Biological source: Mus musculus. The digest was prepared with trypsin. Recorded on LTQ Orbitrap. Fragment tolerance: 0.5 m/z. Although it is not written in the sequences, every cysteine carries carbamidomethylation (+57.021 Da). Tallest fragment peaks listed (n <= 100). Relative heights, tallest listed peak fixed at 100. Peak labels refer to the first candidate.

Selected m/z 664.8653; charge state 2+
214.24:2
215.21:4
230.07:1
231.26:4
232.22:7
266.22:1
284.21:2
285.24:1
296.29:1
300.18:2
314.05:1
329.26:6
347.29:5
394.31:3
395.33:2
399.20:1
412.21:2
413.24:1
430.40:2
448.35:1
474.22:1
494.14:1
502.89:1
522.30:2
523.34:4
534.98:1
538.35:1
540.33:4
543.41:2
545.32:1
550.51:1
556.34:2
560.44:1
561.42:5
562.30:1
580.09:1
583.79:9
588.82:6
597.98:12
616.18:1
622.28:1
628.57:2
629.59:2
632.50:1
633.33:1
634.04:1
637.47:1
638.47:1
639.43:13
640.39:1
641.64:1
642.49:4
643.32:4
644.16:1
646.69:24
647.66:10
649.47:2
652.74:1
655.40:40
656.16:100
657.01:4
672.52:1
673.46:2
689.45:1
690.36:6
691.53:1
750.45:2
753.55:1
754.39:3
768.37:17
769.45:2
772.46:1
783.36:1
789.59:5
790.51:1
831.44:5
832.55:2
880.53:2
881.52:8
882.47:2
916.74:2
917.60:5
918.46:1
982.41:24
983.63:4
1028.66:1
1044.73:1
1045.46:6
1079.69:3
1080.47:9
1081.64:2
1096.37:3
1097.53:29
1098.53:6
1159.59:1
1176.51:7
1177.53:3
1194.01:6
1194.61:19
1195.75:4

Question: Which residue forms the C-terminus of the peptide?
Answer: K, that is, lysine.

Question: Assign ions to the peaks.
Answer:
540.33 y4
639.43 y5
768.37 y6
881.52 y7
982.41 y8
1097.53 y9
1194.61 y10
597.98 y10(2+)
232.22 b2
347.29 b3
561.42 b5
690.36 b6
789.59 b7
917.60 b8
1045.46 b9
394.31 y3-18
1079.69 y9-18
1080.47 y9-17
215.21 b2-17
329.26 b3-18
543.41 b5-18
656.16 prec-18(2+)
562.30 b5 iso1
640.39 y5 iso1
691.53 b6 iso1
769.45 y6 iso1
790.51 b7 iso1
882.47 y7 iso1
918.46 b8 iso1
1081.64 y9-17 iso1
1098.53 y9 iso1
1195.75 y10 iso1

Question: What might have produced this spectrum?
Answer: K[Label:13C(6)]PDTIEVQQMK[Label:13C(6)] (secure)

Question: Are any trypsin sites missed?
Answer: Missed sites: 0.

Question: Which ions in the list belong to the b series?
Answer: b2, b3, b5, b6, b7, b8 and b9.

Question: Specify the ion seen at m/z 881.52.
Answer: m/z 881.52 corresponds to y7, i.e. the last 7 residues (IEVQQMK), charge 1+.